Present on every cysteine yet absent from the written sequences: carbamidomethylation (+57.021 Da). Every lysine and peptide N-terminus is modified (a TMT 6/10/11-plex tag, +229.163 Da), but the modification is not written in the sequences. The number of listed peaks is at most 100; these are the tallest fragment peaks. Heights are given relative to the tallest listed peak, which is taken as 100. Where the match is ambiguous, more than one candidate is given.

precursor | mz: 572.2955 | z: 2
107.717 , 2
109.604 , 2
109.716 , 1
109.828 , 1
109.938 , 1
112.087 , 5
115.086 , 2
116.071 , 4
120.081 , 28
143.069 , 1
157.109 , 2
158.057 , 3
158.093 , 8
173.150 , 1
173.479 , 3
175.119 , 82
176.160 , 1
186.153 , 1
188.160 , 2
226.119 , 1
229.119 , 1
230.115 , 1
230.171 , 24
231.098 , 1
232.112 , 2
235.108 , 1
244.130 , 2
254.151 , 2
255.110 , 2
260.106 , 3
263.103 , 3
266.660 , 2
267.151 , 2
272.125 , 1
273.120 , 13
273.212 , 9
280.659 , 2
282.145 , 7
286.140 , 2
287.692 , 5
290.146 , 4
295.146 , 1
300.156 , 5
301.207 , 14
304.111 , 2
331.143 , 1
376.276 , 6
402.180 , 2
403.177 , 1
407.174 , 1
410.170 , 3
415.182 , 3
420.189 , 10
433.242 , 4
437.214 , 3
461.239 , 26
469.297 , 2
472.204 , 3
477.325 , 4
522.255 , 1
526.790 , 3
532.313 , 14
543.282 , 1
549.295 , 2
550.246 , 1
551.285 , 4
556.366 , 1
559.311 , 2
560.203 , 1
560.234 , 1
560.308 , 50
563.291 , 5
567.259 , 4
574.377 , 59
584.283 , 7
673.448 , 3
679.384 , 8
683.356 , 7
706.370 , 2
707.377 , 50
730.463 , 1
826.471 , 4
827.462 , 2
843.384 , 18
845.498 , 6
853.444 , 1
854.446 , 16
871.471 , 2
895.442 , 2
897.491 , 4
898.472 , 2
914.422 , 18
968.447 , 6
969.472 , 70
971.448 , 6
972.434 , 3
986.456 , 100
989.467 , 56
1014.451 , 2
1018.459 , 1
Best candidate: ACVFFDR
Match confidence: confident
Mods: only the fixed ones | Mass error: +1.7 ppm | Explained intensity: 57% | Cleavages seen: 6 of 6 | Organism: Chlamydomonas reinhardtii | Measured neutral mass: 1142.576 Da | Residues whose order the peaks leave open: none
Interpreted peaks: immonium R-17 (112.09) | immonium F (120.08) | y1-18 (157.11) | y1-17 (158.09) | y1 (175.12) | tag ion (230.17) | int(CV-28) (232.11) | int(FD-28) (235.11) | int(CV) (260.11) | int(FD) (263.10) | int(FF-28) (267.15) | y2-17 (273.12) | a1 (273.21) | y2 (290.15) | int(FF) (295.15) | b1 (301.21) | int(CVF) (407.17) | int(FFD) (410.17) | y3-17 (420.19) | a2 (433.24) | y3 (437.21) | b2 (461.24) | a3 (532.31) | b3 (560.31) | p-18^2 (563.29) | y4-17 (567.26) | y4 (584.28) | a4 (679.38) | y5 (683.36) | b4 (707.38) | y6 (843.38) | b5 (854.45) | b6 (969.47)

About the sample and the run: Sampled organism(s): Chlamydomonas reinhardtii. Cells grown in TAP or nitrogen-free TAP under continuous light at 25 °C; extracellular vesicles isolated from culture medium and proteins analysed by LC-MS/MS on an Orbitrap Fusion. Conditions of this sample: material: extracellular vesicles from culture medium. Enzymatic digestion was performed using trypsin. Acquired on Orbitrap Fusion with HCD.